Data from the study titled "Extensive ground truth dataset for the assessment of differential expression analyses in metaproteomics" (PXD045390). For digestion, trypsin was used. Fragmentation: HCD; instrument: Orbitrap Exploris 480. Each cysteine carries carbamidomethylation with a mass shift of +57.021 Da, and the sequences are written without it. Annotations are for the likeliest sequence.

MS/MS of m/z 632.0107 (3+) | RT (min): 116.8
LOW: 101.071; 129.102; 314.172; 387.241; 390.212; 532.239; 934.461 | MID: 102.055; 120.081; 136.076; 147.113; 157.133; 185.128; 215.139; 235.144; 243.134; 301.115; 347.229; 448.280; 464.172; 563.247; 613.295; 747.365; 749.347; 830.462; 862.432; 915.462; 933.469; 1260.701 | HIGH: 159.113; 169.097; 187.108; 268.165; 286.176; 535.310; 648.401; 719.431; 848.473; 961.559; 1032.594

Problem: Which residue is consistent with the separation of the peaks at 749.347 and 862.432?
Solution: The difference is 113.085, which corresponds to leucine or isoleucine (L/I), residue mass 113.084.

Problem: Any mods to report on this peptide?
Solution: No modifications to list.

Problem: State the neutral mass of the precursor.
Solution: It comes to 1893.010 Da, via (m/z − 1.00728) × 3.

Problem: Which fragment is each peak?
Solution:
147.113  y1+
347.229  y3+
448.280  y4+
535.310  y5+
719.431  y7+
848.473  y8+
961.559  y9+
1032.594  y10+
1260.701  y12+
187.108  b2+
286.176  b3+
749.347  b7+
862.432  b8+
933.469  b9+
129.102  y1-H2O+
830.462  y8-H2O+
169.097  b2-H2O+
268.165  b3-H2O+
915.462  b9-H2O+
159.113  a2+
157.133  IA-CO internal
185.128  IA internal
215.139  IE-CO internal
243.134  IE internal
301.115  GQD internal
314.172  AIE internal
101.071  imm. Q
102.055  imm. E
136.076  imm. Y

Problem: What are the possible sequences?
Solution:
1. SVVYGQDIAIEALSTSIK	0.99

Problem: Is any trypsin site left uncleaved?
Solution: No, none.

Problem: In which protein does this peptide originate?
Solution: ATP-dependent Clp protease ATP-binding subunit (clpA, Q1MH62, Rhizobium johnstonii), residues 474 to 491 (other genes whose proteins hold it: 6).

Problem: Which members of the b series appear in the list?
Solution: b2, b3, b7, b8 and b9.

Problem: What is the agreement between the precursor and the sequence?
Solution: Compared with the calculated m/z (632.0104), the error amounts to +0.4 ppm.